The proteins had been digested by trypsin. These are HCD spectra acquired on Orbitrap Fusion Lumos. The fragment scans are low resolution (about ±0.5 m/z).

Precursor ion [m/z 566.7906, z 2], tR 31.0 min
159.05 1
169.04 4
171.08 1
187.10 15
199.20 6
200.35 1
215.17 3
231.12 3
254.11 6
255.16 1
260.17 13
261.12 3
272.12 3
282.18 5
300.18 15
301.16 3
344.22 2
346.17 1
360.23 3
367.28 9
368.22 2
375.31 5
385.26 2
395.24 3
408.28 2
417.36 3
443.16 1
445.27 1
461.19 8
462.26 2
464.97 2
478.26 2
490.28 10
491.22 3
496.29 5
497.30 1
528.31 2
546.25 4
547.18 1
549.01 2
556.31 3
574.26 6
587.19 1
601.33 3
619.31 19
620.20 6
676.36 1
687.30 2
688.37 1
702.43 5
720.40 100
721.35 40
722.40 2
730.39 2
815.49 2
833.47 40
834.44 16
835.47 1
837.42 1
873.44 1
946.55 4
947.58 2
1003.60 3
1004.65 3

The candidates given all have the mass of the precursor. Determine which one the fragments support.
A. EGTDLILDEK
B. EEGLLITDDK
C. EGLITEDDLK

C, i.e. EGLITEDDLK. b and y ions that find a matching peak: 4 for A, 2 for B and 13 for C.

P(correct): 99%
Peak assignments: 169.04 (b2-H2O), 187.10 (b2), 260.17 (y2), 272.12 (a3), 282.18 (b3-H2O), 300.18 (b3), 375.31 (y3), 385.26 (a4), 395.24 (b4-H2O), 417.36 (y7^2+), 490.28 (y4), 491.22 (y4 isotope), 496.29 (b5-H2O), 497.30 (b5-H2O isotope), 601.33 (y5-H2O), 619.31 (y5), 620.20 (y5 isotope), 702.43 (y6-H2O), 720.40 (y6), 721.35 (y6 isotope), 815.49 (y7-H2O), 833.47 (y7), 834.44 (y7 isotope), 873.44 (b8), 946.55 (y8), 947.58 (y8 isotope), 1003.60 (y9)